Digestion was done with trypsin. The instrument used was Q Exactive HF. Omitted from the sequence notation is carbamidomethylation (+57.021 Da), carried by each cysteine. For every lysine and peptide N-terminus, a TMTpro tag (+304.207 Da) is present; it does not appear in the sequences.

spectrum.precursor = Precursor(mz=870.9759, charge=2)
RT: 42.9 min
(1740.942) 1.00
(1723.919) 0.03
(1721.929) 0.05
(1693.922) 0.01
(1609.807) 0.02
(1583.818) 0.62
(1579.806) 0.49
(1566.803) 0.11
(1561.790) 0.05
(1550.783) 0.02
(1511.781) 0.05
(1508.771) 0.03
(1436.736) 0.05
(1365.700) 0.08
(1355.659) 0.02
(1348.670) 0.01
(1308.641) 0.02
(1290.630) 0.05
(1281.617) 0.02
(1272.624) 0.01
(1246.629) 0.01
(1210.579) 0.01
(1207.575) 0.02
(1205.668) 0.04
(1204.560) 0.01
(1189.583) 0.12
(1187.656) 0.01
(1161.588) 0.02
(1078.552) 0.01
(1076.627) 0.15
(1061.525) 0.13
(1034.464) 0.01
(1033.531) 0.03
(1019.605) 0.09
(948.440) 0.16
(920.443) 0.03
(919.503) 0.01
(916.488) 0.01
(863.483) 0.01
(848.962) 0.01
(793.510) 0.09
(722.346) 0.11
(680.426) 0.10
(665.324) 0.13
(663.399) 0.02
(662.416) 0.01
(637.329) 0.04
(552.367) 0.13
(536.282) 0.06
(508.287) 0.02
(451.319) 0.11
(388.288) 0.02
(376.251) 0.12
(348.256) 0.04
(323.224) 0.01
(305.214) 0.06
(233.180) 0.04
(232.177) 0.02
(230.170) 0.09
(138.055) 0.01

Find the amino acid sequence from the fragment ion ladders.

A neutral mass of 1739.937 Da follows from the precursor at m/z 870.9759 with charge 2+.

y fragments, read from the C-terminus, starting with one water and one proton (19.018):
y1 451.319: +432.301 = K(+304.21)
y2 552.367: +101.048 = T
y3 680.426: +128.059 = Q
y4 793.510: +113.084 = L/I
y6 1019.605: +226.095 = a gap, perhaps E + P
y7 1076.627: +57.022 = G
y8 1205.668: +129.041 = E
y9 1365.700: +160.032 = C(+57.02)
Last y -> MH+ (whole peptide): 375.24 = A with the terminal +304.21

b series, read from the N-terminus, beginning at a proton (1.007):
b1 376.251: +375.244 = A with the terminal +304.21
b2 536.282: +160.031 = C(+57.02)
b3 665.324: +129.042 = E
b4 722.346: +57.022 = G
b6 948.440: +226.094 = a gap, perhaps E + P
b7 1061.525: +113.085 = L/I
b8 1189.583: +128.058 = Q
b9 1290.630: +101.047 = T
Delta mass, final b ion to full peptide (MH+ minus water): 432.30 = K(+304.21)

These steps get as far as ACEG<gap 226.094>LQTK, leaving the gaps open. Read L as L or I.

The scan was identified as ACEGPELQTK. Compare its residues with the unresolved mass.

226.094: PE, 226.095 by calculation
Total: 1739.937 Da calculated, 1739.937 Da from the precursor.

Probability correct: 0.99
Explained peaks:
* 451.32 = y1
* 552.37 = y2
* 680.43 = y3
* 793.51 = y4
* 1019.61 = y6
* 1076.63 = y7
* 1205.67 = y8
* 1365.70 = y9
* 376.25 = b1
* 536.28 = b2
* 665.32 = b3
* 722.35 = b4
* 948.44 = b6
* 1061.53 = b7
* 1189.58 = b8
* 1290.63 = b9
* 662.42 = y3-H2O
* 663.40 = y3-NH3
* 1187.66 = y8-H2O
* 1348.67 = y9-NH3
* 1272.62 = b9-H2O
* 348.26 = a1
* 508.29 = a2
* 637.33 = a3
* 920.44 = a6
* 1033.53 = a7
* 1161.59 = a8
* 1740.94 = p
* 305.21 = cleaved tag